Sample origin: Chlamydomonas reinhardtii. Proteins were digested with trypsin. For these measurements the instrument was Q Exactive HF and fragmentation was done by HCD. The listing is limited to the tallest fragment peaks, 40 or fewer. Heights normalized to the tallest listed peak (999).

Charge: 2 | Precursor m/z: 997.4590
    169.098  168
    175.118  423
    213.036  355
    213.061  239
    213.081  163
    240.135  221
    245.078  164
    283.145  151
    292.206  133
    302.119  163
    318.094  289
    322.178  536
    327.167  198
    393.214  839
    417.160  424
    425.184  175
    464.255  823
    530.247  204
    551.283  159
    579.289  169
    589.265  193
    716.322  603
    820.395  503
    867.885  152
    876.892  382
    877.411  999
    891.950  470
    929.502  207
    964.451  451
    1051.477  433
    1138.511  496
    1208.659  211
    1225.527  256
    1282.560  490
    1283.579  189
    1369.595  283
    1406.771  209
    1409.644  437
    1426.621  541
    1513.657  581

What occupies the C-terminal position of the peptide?
Residue: arginine (R).

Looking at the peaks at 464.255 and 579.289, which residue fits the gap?
Spacing 115.034 -> aspartate (D), residue mass 115.027.

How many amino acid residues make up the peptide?
The peptide has 22 residues.

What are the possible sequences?
QLPAASGSGSSSSGPGSDAAFR [99%]

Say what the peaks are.
169.098 → int PA
175.118 → y1
240.135 → int PAA
322.178 → b3-NH3
327.167 → int PAAS
393.214 → b4-NH3
464.255 → y4
551.283 → b6-NH3
579.289 → y5
820.395 → y8
867.885 → y20-H2O++
876.892 → y20++
877.411 → y9
964.451 → y10
1051.477 → y11
1138.511 → y12
1225.527 → y13
1282.560 → y14
1369.595 → y15
1426.621 → y16
1513.657 → y17

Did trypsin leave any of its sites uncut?
None.

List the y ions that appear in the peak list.
y1, y4, y5, y8, y9, y10, y11, y12, y13, y14, y15, y16, y17 and y20.